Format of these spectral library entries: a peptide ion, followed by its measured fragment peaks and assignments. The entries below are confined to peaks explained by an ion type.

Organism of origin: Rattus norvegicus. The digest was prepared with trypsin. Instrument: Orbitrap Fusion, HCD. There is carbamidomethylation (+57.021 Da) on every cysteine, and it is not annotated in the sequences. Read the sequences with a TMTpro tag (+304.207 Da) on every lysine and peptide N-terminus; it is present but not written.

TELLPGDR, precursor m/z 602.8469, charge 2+
155.082 4 internal-PG
158.092 8 y1-NH3
175.119 100 y1
268.166 4 internal-LPG
270.108 14 internal-PGD
273.120 5 y2-NH3
305.214 12 whole tag
330.141 4 y3-NH3
406.262 13 b1
427.194 53 y4-NH3
444.220 44 y4
507.310 3 a2
535.305 27 b2
540.278 5 y5-NH3
557.305 10 y5
593.841 6 prec-H2O²⁺
620.394 8 a3
648.389 46 b3
670.388 26 y6
733.478 7 a4
761.473 34 b4
799.430 8 y7
Assignment confidence: 0.99

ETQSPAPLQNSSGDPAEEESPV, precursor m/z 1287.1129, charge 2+
141.102 8 internal-PA-CO
157.097 11 internal-SP-CO
169.097 16 internal-PA
185.092 12 internal-SP
199.071 3 internal-ES-H2O
201.087 4 internal-AE
213.087 4 internal-DP
215.139 100 y2
217.082 3 internal-ES
241.082 10 internal-EE-H2O
259.092 11 internal-EE
298.140 28 internal-PAE
302.171 18 y3
305.214 6 whole tag
328.114 4 internal-EES-H2O
339.203 12 internal-PLQ
346.125 4 internal-EES
370.124 4 internal-EEE-H2O
388.135 6 internal-EEE
406.262 6 a1
413.167 3 internal-DPAE
427.182 25 internal-PAEE
434.257 40 b1
453.246 7 internal-PLQN
535.305 18 b2
540.278 3 internal-PLQNS
556.225 17 internal-PAEEE
635.368 8 a3
643.257 18 internal-PAEEES
645.353 6 b3-H2O
663.363 46 b3
722.401 13 a4
732.385 13 b4-H2O
750.395 66 b4
829.438 5 b5-H2O
839.378 4 y8-H2O
847.448 6 b5
857.388 6 y8
890.490 23 a6
900.475 5 b6-H2O
918.485 79 b6
1100.627 3 a8
1101.630 4 a8 13C
1128.622 11 b8
1256.682 5 b9
1257.683 7 b9 13C
Assignment confidence: 0.99

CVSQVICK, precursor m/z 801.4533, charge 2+
305.214 66 whole tag
315.166 12 internal-VSQ
437.250 22 a1
451.320 90 y1
465.245 100 b1
536.318 25 a2
564.313 54 b2
611.351 84 y2
651.345 35 b3
724.434 67 y3
751.409 16 a4
761.393 23 b4-H2O
779.404 93 b4
792.944 10 prec-NH3²⁺
823.503 35 y4
850.477 25 a5
878.472 100 b5
951.560 8 y5
991.556 59 b6
1038.593 37 y6
1137.664 15 y7
1151.583 12 b7
Assignment confidence: 0.99

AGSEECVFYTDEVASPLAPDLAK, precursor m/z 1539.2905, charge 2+
213.087 7 internal-PD
305.214 18 whole tag
346.124 8 internal-SEE
348.256 14 a1
376.252 27 b1
451.320 59 y1
520.305 9 b3
522.357 34 y2
621.352 10 a4
635.441 42 y3
649.346 12 b4
778.391 28 b5
847.520 100 y5
918.558 24 y6
938.420 33 b6
1037.487 29 b7
1128.694 21 y8
1184.555 17 b8
Assignment confidence: 0.99

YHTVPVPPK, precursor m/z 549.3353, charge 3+
136.076 18 Y immonium
169.134 27 internal-VP-CO
197.128 7 internal-VP
274.690 56 y2²⁺
303.172 44 b2²⁺
305.215 36 whole tag
323.216 99 y3²⁺
344.691 100 b3-H2O²⁺
353.696 47 b3²⁺
394.225 17 b4-H2O²⁺
403.230 8 b4²⁺
440.283 10 a1
451.320 83 y1
451.757 6 b5²⁺
468.278 42 b1
577.341 6 a2
605.337 20 b2
645.426 75 y3
688.374 14 b3-H2O
706.385 24 b3
777.458 6 a4
787.443 8 b4-H2O
805.453 13 b4
Assignment confidence: 0.99

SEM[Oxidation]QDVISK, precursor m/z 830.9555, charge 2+
305.214 24 whole tag
364.252 4 a1
392.247 13 b1
451.320 40 y1
493.294 10 a2
521.289 14 b2
538.352 38 y2
604.327 4 b3-CH4SO
651.436 23 y3
732.385 8 b4-CH4SO
750.504 16 y4
798.958 100 prec-CH4SO²⁺
821.953 4 prec-H2O²⁺
847.411 32 b5-CH4SO
865.529 7 y5
893.400 3 b5-H2O
911.410 10 b5
946.480 16 b6-CH4SO
1010.479 8 b6
1059.565 15 b7-CH4SO
1076.627 6 y7-CH4SO
1123.561 7 b7
1146.596 4 b8-CH4SO
1205.669 4 y8-CH4SO
Assignment confidence: 0.99